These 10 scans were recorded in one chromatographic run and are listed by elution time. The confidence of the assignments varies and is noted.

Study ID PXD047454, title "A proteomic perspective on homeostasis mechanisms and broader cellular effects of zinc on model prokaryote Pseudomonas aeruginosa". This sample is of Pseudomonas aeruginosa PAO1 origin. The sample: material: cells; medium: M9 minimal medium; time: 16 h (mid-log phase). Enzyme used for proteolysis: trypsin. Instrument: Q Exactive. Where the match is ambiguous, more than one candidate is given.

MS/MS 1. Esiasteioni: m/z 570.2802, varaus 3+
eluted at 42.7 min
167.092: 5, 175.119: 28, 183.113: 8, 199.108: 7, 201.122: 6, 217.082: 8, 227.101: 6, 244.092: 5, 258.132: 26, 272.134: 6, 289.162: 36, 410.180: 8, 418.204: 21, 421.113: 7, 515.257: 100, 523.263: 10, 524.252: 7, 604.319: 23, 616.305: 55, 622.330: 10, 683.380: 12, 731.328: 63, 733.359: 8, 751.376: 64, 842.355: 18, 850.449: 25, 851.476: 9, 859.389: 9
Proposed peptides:
1. (+57.02)-INHTVEVQDTPENR - low, 45%
2. INH(+57.02)TVEVQDTPENR - very low, 30%
Peak assignments, taking the likeliest candidate: y1 at 175.119, int(TV-18) at 183.113, int(TP) at 199.108, int(TV) at 201.122, int(DT) at 217.082, int(PE) at 227.101, int(QD) at 244.092, y4^2 at 258.132, y2-17 at 272.134, y2 at 289.162, y3 at 418.204, y4 at 515.257, b4 at 523.263, b5-18 at 604.319, y5 at 616.305, b5 at 622.330, y6 at 731.328, b6-18 at 733.359, b6 at 751.376, b7 at 850.449, y7 at 859.389

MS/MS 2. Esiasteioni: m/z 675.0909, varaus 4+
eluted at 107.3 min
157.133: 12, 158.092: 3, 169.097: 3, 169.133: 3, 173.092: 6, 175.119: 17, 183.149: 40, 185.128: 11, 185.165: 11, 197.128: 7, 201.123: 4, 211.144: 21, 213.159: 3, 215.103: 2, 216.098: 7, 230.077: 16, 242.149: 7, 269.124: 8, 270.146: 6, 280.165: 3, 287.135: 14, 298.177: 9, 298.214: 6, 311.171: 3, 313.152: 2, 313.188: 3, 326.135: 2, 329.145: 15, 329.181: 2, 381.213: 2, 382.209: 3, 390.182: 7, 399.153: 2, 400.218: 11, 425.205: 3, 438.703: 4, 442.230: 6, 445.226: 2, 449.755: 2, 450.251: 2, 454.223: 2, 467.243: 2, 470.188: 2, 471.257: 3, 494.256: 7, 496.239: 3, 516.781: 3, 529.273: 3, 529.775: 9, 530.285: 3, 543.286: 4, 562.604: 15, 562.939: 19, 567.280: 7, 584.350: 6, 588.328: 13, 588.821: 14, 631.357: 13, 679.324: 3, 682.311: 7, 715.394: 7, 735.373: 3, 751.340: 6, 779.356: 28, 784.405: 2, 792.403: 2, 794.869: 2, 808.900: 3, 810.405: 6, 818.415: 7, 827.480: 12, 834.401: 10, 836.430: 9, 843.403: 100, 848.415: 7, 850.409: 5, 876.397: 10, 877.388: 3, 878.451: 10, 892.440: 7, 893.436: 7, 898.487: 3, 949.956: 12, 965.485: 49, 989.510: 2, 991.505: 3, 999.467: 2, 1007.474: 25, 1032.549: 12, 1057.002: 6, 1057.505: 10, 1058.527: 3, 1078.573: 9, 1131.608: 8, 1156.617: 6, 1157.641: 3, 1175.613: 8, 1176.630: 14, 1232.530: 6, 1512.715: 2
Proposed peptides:
1. ASQLALVDNVPTVRPGSDGHTYQDR at M+1 - very high, 99%
Cleavages seen: 13 of 24; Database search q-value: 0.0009; Order not shown by the fragments: A1-Q3, N9-V10, T12-R14, P15-D18, G19-H20, Y22-D24
Peak assignments: y1-17 at 158.092, y1 at 175.119, b3-18 at 269.124, int(VPT-18) at 280.165, b3 at 287.135, int(VPT) at 298.177, int(LAL) at 298.214, int(NVP) at 311.171, int(QLA) at 313.188, int(VDN) at 329.145, int(SQL) at 329.181, b4-18 at 382.209, b4 at 400.218, y7^2 at 438.703, int(LVDN) at 442.230, b5-17 at 454.223, b5 at 471.257, y15^3 at 562.604, y15^3 isotope at 562.939, b6 at 584.350, y5 at 682.311, y14^2 at 794.869, y15-18^2 at 834.401, y15^2 at 843.403, y7 at 876.397, y17^2 at 949.956, y18^2 at 1007.474, y19^2 at 1057.002, y19^2 isotope at 1057.505, b21^2 at 1058.527, y11 at 1232.530

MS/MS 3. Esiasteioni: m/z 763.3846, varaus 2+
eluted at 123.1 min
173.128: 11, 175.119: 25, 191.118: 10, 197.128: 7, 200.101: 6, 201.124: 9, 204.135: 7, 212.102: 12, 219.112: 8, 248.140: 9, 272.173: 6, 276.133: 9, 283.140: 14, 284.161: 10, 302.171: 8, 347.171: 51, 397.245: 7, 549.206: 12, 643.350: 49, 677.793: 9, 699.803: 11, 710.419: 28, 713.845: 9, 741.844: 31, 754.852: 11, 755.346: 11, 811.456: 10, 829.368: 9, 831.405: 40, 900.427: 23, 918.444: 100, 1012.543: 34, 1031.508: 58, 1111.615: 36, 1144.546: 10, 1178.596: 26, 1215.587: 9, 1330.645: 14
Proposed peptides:
1. FAQFISGMPQGSVR at M+1 - high, 90%
Cleavages seen: 6 of 13; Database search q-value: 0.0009; Order not shown by the fragments: F1-A2, F4-I5, G7-M8, P9-V13
Peak assignments: int(IS-28) at 173.128, y1 at 175.119, a2 at 191.118, int(AQ) at 200.101, int(IS) at 201.124, b2 at 219.112, int(QF-28) at 248.140, int(QF) at 276.133, int(PQG) at 283.140, b3 at 347.171, y6 at 643.350, y8 at 831.405, y9-18 at 900.427, y9 at 918.444, y11 at 1178.596

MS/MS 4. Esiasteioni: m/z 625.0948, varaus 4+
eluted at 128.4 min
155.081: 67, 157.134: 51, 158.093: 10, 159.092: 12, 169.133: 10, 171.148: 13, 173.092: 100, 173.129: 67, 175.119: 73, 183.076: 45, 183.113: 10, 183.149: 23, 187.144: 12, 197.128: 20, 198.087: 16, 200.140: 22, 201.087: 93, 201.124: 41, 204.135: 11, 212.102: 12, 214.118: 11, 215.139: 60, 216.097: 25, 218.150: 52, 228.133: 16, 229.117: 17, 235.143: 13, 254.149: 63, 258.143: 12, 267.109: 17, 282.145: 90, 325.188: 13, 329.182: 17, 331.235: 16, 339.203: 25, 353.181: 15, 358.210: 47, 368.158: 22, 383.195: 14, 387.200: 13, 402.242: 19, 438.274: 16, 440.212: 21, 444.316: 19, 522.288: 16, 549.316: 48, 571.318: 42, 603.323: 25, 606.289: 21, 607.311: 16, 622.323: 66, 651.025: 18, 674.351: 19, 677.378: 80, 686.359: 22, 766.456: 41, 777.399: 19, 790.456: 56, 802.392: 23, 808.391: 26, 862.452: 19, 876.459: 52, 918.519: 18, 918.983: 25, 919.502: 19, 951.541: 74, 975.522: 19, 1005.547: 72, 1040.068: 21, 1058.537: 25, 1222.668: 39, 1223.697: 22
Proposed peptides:
1. EAVATEHPLQVVGTINANHALLAK at M+1 - high, 90%
Cleavages seen: 6 of 23; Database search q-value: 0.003; Order not shown by the fragments: E1-A2, V3-I15, N16-A17, N18-A20, A23-K24
Peak assignments: a2 at 173.092, b2-18 at 183.076, y2-18 at 200.140, b2 at 201.087, y2-17 at 201.124, y2 at 218.150, int(VGT) at 258.143, b3-18 at 282.145, int(TIN) at 329.182, y3 at 331.235, int(PLQ) at 339.203, b4-18 at 353.181, int(TEH) at 368.158, y4 at 444.316, y7 at 766.456, y9 at 951.541, b10-18 at 1058.537

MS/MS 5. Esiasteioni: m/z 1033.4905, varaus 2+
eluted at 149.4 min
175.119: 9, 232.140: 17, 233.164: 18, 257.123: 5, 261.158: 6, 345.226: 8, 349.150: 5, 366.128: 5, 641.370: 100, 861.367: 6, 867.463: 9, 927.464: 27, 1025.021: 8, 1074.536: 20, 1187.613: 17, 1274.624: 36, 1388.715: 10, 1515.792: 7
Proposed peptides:
1. SDYGQQLSLFGNDPAQIGR - high, 90%
Cleavages seen: 9 of 18; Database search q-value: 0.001; Order not shown by the fragments: S1-Y3, G4-Q5, Q6-S8, G11-D13, P14-Q16
Peak assignments: y1 at 175.119, y2 at 232.140, int(LF-28) at 233.164, int(QQ) at 257.123, int(LF) at 261.158, y3 at 345.226, int(YGQ) at 349.150, b3 at 366.128, y6 at 641.370, b8-18 at 861.367, y9 at 927.464, y10 at 1074.536, y11 at 1187.613, y14 at 1515.792

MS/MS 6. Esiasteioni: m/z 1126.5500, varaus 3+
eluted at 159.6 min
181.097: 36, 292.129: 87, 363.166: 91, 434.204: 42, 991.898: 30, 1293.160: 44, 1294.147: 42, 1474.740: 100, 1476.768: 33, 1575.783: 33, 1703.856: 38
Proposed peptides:
1. YQAAVEEPINASYHVQTPELNAPYIAEMAR at M+2 - very low, 30%
2. YQAAIDEPINASYHVQTPELNAPYIAEMAR at M+2 - very low, 30%
Peak assignments, taking the likeliest candidate: b2 at 292.129, b3 at 363.166, b4 at 434.204, y13 at 1474.740, y14 at 1575.783, y15 at 1703.856

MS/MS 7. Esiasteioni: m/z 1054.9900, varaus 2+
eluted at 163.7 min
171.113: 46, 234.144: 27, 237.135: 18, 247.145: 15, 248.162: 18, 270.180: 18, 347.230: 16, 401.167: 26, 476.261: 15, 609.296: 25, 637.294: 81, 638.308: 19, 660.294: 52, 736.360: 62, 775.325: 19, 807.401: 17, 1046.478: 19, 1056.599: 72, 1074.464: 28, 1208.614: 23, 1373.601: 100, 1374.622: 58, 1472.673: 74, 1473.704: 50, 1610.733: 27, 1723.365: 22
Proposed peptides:
1. VGDEVHVALDAVEDGFGETK + a sodium ion in place of a proton (+21.982 Da) (site open) - low, 40%
Peak assignments: int(VA) at 171.113, int(VH) at 237.135, y2 at 248.162, b4 at 401.167, a6 at 609.296, b6 at 637.294, y6 at 660.294, b7 at 736.360, y7 at 775.325, b8 at 807.401, precursor-17^2 at 1046.478, y10 at 1074.464, y13 at 1373.601, y14 at 1472.673

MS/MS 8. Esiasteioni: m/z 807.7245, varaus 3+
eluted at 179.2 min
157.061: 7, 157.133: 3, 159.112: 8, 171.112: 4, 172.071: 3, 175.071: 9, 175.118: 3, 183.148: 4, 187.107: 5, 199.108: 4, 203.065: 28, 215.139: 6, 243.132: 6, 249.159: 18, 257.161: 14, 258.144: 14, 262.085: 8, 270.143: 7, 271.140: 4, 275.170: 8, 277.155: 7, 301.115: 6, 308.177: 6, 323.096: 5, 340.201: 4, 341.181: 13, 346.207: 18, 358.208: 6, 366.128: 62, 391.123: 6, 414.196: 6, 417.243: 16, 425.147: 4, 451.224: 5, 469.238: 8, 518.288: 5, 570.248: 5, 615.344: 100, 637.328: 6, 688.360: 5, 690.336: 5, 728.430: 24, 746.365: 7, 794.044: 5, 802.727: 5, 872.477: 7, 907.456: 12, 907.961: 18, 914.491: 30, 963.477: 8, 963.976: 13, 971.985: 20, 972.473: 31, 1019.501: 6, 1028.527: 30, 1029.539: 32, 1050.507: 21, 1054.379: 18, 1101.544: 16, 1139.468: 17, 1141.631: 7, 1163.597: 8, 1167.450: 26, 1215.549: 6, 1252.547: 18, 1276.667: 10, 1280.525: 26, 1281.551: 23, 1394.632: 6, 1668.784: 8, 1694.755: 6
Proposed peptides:
1. SDYLETC(+57.02)YLLLNGELPTAAQK plus a sodium ion in place of a proton (+21.982 Da), site not determined - high, 90%
Peak assignments: int(PT-28) at 171.112, int(NG) at 172.071, a2 at 175.071, int(PT) at 199.108, b2 at 203.065, int(EL-28) at 215.139, int(EL) at 243.132, int(YL-28) at 249.159, y2-18 at 257.161, y2-17 at 258.144, int(TC(+57.02)) at 262.085, int(PTA) at 270.143, int(AAQ) at 271.140, y2 at 275.170, int(YL) at 277.155, int(NGE) at 301.115, y6^2 at 308.177, int(PTAA) at 341.181, y3 at 346.207, b3 at 366.128, int(LNGE) at 414.196, y4 at 417.243, int(TC(+57.02)Y) at 425.147, int(PTAAQ) at 469.238, y5 at 518.288, y6 at 615.344, y7 at 728.430, y9 at 914.491, y17-17^2 at 963.477, y17-17^2 isotope at 963.976, y17^2 at 971.985, y18-18^2 at 1019.501, y10 at 1028.527, y10 isotope at 1029.539, b8 at 1054.379, y19-17^2 at 1101.544, a9 at 1139.468, y11 at 1141.631, b9 at 1167.450, a10 at 1252.547, b10 at 1280.525

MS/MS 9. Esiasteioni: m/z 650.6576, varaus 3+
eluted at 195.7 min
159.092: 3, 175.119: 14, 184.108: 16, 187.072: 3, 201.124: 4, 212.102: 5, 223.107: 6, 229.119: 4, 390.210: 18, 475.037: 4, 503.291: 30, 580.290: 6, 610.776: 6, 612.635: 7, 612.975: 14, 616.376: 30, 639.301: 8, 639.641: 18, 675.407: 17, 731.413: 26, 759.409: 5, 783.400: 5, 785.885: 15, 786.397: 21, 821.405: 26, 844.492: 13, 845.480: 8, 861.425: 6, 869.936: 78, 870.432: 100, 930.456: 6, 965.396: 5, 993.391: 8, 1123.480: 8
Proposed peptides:
1. NPPAGEEEFLLDLITNR, carrying a sodium ion in place of a proton (+21.982 Da) at an undetermined site - high, 90%
Peak assignments: y1 at 175.119, a2 at 184.108, int(LD-28) at 201.124, b2 at 212.102, int(LD) at 229.119, y3 at 390.210, y4 at 503.291, y15^3 at 580.290, y5 at 616.376, y6 at 731.413, y13^2 at 785.885, y14^2 at 821.405, y7 at 844.492, y15-17^2 at 861.425, y15^2 at 869.936, y15^2 isotope at 870.432, a9 at 965.396, b9 at 993.391

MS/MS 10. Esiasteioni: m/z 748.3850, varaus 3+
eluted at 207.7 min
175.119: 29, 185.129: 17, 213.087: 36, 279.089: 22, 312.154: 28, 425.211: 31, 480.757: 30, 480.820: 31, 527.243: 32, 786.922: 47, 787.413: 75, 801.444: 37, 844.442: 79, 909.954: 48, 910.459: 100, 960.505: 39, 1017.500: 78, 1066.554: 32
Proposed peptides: unknown